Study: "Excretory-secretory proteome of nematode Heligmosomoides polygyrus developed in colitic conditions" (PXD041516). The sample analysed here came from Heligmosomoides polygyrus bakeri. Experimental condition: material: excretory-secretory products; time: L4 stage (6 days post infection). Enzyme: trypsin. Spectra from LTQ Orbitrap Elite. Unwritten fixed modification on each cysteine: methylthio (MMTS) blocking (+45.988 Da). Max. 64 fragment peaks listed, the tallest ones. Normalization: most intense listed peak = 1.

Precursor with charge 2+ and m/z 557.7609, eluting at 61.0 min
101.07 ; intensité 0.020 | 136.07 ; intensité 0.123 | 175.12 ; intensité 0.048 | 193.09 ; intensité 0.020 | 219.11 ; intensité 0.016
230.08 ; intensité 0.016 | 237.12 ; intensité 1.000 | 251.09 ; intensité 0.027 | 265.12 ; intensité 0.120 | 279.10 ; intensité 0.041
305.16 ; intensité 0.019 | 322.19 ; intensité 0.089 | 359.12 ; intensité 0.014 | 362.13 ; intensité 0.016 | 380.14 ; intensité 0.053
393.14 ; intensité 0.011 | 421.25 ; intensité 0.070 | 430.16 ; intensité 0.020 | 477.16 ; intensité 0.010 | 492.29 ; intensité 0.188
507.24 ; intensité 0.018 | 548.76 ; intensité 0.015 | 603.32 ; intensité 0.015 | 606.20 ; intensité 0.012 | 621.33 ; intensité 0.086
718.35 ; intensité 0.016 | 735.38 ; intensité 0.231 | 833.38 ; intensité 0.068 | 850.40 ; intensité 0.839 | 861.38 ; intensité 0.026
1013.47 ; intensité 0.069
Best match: TYDNEAVFR (99%)
PTMs: none
Elemental formula: C49H71N13O17
Theoretical neutral mass: 1113.5091 Da
Share of listed intensity explained: 97%
Bonds covered: 8 of 8
Species: Heligmosomoides polygyrus
Observed mass: 1113.507 Da
Fragment annotation: immonium Y at 136.07, y_1 at 175.12, int. DN at 230.08, a_2 at 237.12, b_2 at 265.12, int. YD at 279.10, y_2-NH3 at 305.16, y_2 at 322.19, int. DNE at 359.12, b_3-H2O at 362.13, b_3 at 380.14, int. YDN at 393.14, y_3 at 421.25, int. DNEA at 430.16, b_4-NH3 at 477.16, y_4 at 492.29, y_8^2 at 507.24, prec-H2O^2 at 548.76, y_5-H2O at 603.32, b_5-NH3 at 606.20, y_5 at 621.33, y_6-NH3 at 718.35, y_6 at 735.38, y_7-NH3 at 833.38, y_7 at 850.40, y_8 at 1013.47